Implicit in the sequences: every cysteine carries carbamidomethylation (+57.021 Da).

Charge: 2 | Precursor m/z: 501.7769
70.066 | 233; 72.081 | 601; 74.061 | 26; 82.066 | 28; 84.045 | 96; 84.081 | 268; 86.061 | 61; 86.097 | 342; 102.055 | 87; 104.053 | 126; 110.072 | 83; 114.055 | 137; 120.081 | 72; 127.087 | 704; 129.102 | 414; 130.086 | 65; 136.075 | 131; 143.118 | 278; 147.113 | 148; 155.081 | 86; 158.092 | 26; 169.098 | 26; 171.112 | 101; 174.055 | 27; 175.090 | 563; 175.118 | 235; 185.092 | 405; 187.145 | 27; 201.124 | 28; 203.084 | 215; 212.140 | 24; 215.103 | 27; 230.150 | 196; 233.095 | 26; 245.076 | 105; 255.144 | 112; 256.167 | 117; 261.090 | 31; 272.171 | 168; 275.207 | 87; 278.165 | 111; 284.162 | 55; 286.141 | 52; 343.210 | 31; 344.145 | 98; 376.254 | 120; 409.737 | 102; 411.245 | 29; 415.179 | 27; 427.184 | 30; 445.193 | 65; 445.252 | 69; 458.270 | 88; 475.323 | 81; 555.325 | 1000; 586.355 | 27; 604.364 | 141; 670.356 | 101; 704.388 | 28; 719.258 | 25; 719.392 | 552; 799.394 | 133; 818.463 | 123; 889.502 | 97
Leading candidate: (+42.01)-AAVDEVTKK
Chance of being right: 99%
Other contenders: nothing close
Modifications: acetylation on the N-terminus; Elemental formula: C43H75N11O16; Intensity explained: 42%; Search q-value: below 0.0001; Source protein: Ran-GTPase activating protein 1 C-terminal domain-containing protein (DPMN_103550, A0A9D4H9Z2); Residues: 2-10; Observed mass: 1001.539 Da; Order not shown by the fragments: none
Peak assignments: y1 +K at 147.11, y2 +K at 275.21, y3 +T at 376.25, y4 +V at 475.32, y5 +E at 604.36, y6 +D at 719.39, y7 +V at 818.46, y7^2 at 409.74, y8 +A at 889.50, y8^2 at 445.25, b1 +(+42.01)-A at 114.06, b2 +A at 185.09, b3 +V at 284.16, y1-H2O at 129.10, y1-NH3 at 130.09, y5-H2O at 586.36, a1 at 86.06, a3 at 256.17, int. AVD at 286.14, int. VDE at 344.15, int. AVDE at 415.18, int. DEVT at 445.19, imm V at 72.08, imm T at 74.06, imm E-H2O at 84.05, imm K-NH3 at 84.08, imm E at 102.06

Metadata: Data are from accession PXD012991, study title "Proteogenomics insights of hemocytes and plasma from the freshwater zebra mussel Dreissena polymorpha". Taxon: Dreissena polymorpha. Proteins were proteolysed with trypsin. Measurements were performed with Q Exactive as the instrument.